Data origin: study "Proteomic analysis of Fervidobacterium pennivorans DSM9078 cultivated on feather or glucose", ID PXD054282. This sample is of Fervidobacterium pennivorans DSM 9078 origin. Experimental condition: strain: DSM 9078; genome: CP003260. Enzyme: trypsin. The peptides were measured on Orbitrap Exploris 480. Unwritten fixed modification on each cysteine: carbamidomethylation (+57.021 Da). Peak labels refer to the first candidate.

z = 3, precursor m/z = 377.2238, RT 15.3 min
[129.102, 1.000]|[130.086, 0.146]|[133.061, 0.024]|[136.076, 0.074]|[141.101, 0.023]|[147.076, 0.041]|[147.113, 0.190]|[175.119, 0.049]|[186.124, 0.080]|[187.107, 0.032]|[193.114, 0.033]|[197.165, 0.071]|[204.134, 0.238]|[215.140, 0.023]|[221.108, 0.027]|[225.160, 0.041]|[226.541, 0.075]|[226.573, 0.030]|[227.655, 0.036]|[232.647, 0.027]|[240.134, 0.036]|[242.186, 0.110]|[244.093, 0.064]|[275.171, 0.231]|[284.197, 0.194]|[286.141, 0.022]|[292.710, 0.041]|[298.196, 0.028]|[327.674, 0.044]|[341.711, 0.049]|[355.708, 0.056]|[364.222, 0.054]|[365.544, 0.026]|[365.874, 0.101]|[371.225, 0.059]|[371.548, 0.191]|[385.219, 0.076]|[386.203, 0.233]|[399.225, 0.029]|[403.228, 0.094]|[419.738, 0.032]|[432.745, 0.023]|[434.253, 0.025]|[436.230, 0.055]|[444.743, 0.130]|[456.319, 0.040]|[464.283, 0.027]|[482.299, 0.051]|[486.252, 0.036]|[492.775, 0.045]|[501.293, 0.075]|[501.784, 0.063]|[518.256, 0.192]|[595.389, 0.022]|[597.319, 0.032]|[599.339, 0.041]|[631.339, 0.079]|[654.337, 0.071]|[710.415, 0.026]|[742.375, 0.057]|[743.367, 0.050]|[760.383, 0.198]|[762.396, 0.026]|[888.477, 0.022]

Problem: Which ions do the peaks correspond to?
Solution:
147.113	y1
204.134	y2
275.171	y3
403.228	y4
518.256	y5
631.339	y6
760.383	y7
888.477	y8
444.743	y8^2
242.186	b2
364.222	b6^2
129.102	y1-H2O
130.086	y1-NH3
186.124	y2-H2O
187.107	y2-NH3
385.219	y4-H2O
386.203	y4-NH3
742.375	y7-H2O
436.230	y8-NH3^2
492.775	y9-NH3^2
225.160	b2-NH3
482.299	b4-NH3
298.196	b5-NH3^2
710.415	b6-NH3
355.708	b6-NH3^2
419.738	b7-NH3^2
371.225	precursor-H2O^3
371.548	precursor-NH3^3
244.093	internal DQ
486.252	internal KELD

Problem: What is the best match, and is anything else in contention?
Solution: KLKELDQAGK - confident, 99%

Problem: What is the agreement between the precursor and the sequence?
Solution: Calc. m/z 377.2240, error -0.6 ppm.

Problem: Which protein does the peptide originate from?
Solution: Transcriptional regulator with HTH domain and aminotransferase domain (Ferpe_0343, H9UAE1), residues 161 to 170.